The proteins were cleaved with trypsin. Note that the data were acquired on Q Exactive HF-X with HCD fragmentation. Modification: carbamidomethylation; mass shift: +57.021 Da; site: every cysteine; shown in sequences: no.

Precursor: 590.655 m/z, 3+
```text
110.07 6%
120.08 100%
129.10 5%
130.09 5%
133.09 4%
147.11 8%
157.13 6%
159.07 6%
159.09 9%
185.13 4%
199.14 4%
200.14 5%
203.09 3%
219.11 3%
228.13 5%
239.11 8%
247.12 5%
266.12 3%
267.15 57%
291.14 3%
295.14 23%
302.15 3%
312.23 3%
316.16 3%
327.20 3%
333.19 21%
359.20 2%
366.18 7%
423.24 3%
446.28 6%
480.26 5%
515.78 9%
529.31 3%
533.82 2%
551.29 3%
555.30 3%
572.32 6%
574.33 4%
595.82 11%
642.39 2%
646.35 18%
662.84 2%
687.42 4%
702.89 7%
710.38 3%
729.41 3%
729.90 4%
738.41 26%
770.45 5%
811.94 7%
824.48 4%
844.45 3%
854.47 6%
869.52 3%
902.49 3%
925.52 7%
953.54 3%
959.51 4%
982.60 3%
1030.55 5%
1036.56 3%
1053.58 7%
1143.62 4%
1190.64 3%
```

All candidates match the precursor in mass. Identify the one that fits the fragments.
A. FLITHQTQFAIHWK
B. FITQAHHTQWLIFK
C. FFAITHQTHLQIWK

Result: C, FFAITHQTHLQIWK. Matching the b and y ions to the spectrum gives 5 for A, 2 for B and 17 for C.

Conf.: confident
Peak annotations: imm. H at 110.07, imm. F at 120.08, y1-H2O at 129.10, y1-NH3 at 130.09, y1 at 147.11, int AI-CO at 157.13, imm. W at 159.09, int AI at 185.13, int FA at 219.11, int TH at 239.11, int HQ at 266.12, a2 at 267.15, b2 at 295.14, y2-NH3 at 316.16, y2 at 333.19, b3 at 366.18, int AITH at 423.24, y3 at 446.28, int ITHQ at 480.26, y4 at 574.33, y9++ at 595.82, y10++ at 646.35, b11++ at 662.84, y5 at 687.42, y11++ at 702.89, b12-H2O++ at 710.38, y12-H2O++ at 729.41, y12-NH3++ at 729.90, y12++ at 738.41, y13++ at 811.94, y6 at 824.48, y7 at 925.52, y8-NH3 at 1036.56, y8 at 1053.58, y9 at 1190.64
Further peaks fit a co-eluting peptide: VVLVQLAVPSR, charge 2, m/z 590.87; its peaks: b2 at 199.14, b3 at 312.23, y3 at 359.20, y5 at 529.31, y6 at 642.39, y7 at 770.45, y8 at 869.52, y9 at 982.60